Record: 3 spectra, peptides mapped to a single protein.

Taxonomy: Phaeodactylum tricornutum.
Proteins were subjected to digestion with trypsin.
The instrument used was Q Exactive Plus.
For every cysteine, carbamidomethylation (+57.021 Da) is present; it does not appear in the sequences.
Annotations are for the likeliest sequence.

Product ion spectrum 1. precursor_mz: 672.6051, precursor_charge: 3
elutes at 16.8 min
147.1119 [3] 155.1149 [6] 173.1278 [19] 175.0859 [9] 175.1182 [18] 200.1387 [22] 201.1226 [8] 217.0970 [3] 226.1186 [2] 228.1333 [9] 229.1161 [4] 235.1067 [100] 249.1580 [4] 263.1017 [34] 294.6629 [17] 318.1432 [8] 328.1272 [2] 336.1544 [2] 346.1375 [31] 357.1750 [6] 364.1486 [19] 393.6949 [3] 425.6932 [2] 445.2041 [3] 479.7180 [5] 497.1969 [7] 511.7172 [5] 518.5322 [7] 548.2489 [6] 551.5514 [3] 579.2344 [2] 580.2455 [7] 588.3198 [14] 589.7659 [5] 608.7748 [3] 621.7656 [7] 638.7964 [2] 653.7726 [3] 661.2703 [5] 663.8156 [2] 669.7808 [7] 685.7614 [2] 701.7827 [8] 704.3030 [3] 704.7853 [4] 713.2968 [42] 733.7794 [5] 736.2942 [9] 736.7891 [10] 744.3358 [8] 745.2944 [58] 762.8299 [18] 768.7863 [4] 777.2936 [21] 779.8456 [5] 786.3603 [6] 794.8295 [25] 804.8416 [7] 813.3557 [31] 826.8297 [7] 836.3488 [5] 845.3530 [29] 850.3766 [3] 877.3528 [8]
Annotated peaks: 173.1278 int TV-CO, 175.1182 y1, 201.1226 int TV, 235.1067 a2, 263.1017 b2, 294.6629 y4²⁺, 336.1544 a3, 346.1375 b3-H2O, 364.1486 b3, 393.6949 y6-CH4SO²⁺, 425.6932 y6²⁺, 445.2041 b4-H2O, 479.7180 y8-CH4SO²⁺, 511.7172 y8²⁺, 548.2489 y9-CH4SO²⁺, 551.5514 y13³⁺, 580.2455 y9²⁺, 588.3198 y4, 701.7827 y11-CH4SO²⁺, 733.7794 y11²⁺, 745.2944 y12-CH4SO²⁺, 768.7863 y12-NH3²⁺, 777.2936 y12²⁺, 794.8295 y13-CH4SO²⁺, 826.8297 y13²⁺, 845.3530 y14-CH4SO²⁺, 850.3766 y6, 877.3528 y14²⁺
Peptide matches:
1. DFTVSCM[Oxidation]HGDM[Oxidation]DQRER - almost certain, 99%

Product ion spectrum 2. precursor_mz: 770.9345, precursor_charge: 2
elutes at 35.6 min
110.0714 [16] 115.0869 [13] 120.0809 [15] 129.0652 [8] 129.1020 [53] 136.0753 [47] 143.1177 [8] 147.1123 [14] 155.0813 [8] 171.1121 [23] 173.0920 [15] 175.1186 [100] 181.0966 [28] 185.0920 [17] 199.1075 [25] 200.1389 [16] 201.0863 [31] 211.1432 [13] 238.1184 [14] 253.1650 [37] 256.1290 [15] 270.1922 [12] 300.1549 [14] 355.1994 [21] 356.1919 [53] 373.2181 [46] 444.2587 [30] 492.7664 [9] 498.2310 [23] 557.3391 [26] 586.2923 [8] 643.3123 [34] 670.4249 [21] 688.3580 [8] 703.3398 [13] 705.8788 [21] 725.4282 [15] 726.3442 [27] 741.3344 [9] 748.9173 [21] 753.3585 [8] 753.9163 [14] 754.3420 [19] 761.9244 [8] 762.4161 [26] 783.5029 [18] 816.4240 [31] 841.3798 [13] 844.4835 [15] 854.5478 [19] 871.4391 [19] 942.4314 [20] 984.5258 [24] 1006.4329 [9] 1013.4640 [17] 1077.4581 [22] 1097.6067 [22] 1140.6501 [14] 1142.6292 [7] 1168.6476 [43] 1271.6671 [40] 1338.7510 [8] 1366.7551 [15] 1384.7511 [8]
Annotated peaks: 171.1121 int PT-CO, 175.1186 y1, 181.0966 int PT-H2O, 199.1075 int PT, 253.1650 b2-NH3, 270.1922 b2, 356.1919 y3-NH3, 373.2181 y3, 444.2587 y4, 492.7664 b8²⁺, 557.3391 y5, 670.4249 y6, 705.8788 y12-NH3²⁺, 741.3344 b6-NH3, 761.9244 precursor-H2O²⁺, 762.4161 precursor-NH3²⁺, 783.5029 y7, 854.5478 y8, 871.4391 b7, 984.5258 b8, 1097.6067 b9, 1140.6501 a10, 1142.6292 y10, 1168.6476 b10, 1271.6671 y11, 1338.7510 a12, 1366.7551 b12
Peptide matches:
1. LRECQALILAPTR - almost certain, 99%

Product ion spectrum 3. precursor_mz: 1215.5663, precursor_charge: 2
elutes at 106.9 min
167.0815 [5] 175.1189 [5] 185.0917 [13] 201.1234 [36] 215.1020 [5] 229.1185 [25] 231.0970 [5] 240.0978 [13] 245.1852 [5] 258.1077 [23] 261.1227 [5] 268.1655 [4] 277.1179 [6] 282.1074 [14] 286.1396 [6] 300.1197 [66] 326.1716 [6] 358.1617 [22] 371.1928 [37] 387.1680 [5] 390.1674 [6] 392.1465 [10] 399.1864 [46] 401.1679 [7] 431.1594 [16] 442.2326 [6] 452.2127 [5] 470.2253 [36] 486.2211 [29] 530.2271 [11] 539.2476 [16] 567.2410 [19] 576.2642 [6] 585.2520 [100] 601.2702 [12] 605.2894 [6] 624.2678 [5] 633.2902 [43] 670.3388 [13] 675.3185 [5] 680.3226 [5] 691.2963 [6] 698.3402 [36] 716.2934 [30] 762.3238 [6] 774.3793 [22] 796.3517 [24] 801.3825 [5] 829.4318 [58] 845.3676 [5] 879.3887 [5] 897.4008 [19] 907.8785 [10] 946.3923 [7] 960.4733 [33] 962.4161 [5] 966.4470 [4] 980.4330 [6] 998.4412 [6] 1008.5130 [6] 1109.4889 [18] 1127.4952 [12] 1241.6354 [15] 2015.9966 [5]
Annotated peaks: 201.1234 a2, 229.1185 b2, 245.1852 y2, 282.1074 int PSD-H2O, 286.1396 int DVA, 300.1197 int PSD, 358.1617 b3, 371.1928 int IEQ, 399.1864 int PSDV, 401.1679 int DVAD, 431.1594 int MPSD, 470.2253 int PSDVA, 486.2211 b4, 585.2520 int PSDVAD, 633.2902 b5, 796.3517 b6, 829.4318 y8, 879.3887 b7-H2O, 897.4008 b7, 960.4733 y9, 980.4330 b8-H2O, 998.4412 b8, 1109.4889 b9-H2O, 1127.4952 b9
Peptide matches:
1. DIEQFYTTEITEMPSDVADLL - almost certain, 99%

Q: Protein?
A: RNA helicase (PTTT1_LOCUS44432, A0A8J9X627).

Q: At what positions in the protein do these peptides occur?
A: LRECQALILAPTR (18-30), DFTVSCMHGDMDQRER (215-230), DIEQFYTTEITEMPSDVADLL (305-325).

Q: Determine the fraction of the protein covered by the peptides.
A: Sequence coverage: 50/325 residues, 15%.